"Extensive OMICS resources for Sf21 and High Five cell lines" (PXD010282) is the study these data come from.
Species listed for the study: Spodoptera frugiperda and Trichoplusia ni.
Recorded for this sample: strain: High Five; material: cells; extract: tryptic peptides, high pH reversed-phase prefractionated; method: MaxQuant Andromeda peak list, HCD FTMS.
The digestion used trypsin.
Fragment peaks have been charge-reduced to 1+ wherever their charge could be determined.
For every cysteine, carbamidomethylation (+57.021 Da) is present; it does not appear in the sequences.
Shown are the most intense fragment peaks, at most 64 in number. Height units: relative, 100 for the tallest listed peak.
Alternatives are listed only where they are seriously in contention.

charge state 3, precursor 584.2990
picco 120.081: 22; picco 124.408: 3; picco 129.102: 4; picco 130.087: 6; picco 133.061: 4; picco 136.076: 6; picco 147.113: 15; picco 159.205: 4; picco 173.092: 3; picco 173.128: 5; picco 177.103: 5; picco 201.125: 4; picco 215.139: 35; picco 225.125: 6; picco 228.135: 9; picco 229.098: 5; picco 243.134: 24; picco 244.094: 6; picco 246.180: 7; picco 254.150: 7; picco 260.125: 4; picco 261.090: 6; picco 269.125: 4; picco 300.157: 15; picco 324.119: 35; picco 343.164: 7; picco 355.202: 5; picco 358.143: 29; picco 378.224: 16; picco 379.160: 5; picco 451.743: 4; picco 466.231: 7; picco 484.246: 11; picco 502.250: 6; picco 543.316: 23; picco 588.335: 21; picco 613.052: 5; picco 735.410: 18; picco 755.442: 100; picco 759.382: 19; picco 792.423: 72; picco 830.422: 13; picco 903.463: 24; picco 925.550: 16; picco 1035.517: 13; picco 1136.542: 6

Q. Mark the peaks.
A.
| m/z | ion |
|---|---|
| 147.113 | y1 +K |
| 246.180 | y2 +V |
| 588.335 | y5 +DNL |
| 735.410 | y6 +F |
| 792.423 | y7 +G |
| 1035.517 | y9 +DQ |
| 1136.542 | y10 +T |
| 243.134 | b2 +LE |
| 502.250 | b5 +TAS |
| 129.102 | y1-18 |
| 130.087 | y1-17 |
| 903.463 | y8-17 |
| 451.743 | y8-18^2 |
| 225.125 | b2-18 |
| 484.246 | b5-18 |
| 215.139 | a2 |
| 173.092 | internal TA |
| 173.128 | internal SL-28 |
| 201.125 | internal SL |
| 228.135 | internal NL |
| 244.094 | internal DQ |
| 260.125 | internal TAS |
| 120.081 | F immonium |

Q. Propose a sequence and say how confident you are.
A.
* LETASLTDQGFDNLVK	99%

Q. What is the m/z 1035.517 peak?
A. Ion y9 is the peak at m/z 1035.517: the last 9 residues (DQGFDNLVK), charge 1+.

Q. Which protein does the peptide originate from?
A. MMS19 nucleotide excision repair protein (LOC113505769, A0A7E5WW46, Trichoplusia ni), residues 324 to 339.